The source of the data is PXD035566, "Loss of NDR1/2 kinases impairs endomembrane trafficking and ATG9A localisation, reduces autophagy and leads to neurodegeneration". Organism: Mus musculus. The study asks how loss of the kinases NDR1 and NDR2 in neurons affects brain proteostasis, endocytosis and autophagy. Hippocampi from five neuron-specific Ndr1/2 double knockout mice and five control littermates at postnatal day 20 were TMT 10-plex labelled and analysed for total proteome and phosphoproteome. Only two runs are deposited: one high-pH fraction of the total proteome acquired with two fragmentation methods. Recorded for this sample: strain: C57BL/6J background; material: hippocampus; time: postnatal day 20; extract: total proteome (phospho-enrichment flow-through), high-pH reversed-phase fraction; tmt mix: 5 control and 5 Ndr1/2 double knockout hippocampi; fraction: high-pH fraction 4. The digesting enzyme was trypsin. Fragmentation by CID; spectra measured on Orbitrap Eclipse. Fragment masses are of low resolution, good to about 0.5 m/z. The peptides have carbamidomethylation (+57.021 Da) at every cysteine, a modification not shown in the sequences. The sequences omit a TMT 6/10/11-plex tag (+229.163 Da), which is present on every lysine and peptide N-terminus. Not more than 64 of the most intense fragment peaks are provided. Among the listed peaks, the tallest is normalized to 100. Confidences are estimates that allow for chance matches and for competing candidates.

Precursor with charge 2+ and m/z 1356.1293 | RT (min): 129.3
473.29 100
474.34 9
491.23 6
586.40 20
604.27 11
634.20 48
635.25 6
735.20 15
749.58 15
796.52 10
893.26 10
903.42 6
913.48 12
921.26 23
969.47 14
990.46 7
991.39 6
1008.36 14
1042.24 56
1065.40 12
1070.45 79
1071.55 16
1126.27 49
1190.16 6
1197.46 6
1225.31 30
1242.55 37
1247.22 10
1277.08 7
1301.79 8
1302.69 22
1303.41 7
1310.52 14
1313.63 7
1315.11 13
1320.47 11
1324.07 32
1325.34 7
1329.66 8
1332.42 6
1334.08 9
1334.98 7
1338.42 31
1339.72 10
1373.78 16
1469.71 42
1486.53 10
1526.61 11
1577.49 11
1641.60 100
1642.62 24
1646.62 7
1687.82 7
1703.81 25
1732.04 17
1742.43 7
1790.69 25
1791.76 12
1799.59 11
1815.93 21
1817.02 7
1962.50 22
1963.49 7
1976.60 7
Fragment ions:
y2: 473.29
y3: 586.40
y4: 749.58
y6: 969.47
y7: 1070.45
y9: 1242.55
y10: 1373.78
y11: 1486.53
y12: 1646.62
y13: 1703.81
y14: 1790.69
b3: 634.20
b4: 735.20
b5: 921.26
b6: 1008.36
b7: 1065.40
b8: 1225.31
b9: 1338.42
b10: 1469.71
b11: 1526.61
b12: 1641.60
b13: 1742.43
b14: 1799.59
b15: 1962.50
b5-H2O: 903.42
b6-H2O: 990.46
b9-H2O: 1320.47
a2: 491.23
a5: 893.26
a8: 1197.46
a9: 1310.52
y2 13C: 474.34
b3 13C: 635.25
y7 13C: 1071.55
b12 13C: 1642.62
y14 13C: 1791.76
b15 13C: 1963.49
Shortlist:
- CEDTWSGCIMGDTGYYLPK (99%)
Calculated mass: 2710.2483 Da; Precursor error: -1.6 ppm; Intensity explained: 69%; Bond coverage: 15 of 18; Protein match: Disintegrin and metalloproteinase domain-containing protein 22 (Adam22, Q9R1V6); Species: Mus musculus; Observed mass: 2710.244 Da; Residues the ladder does not order: C1-D3, P18-K19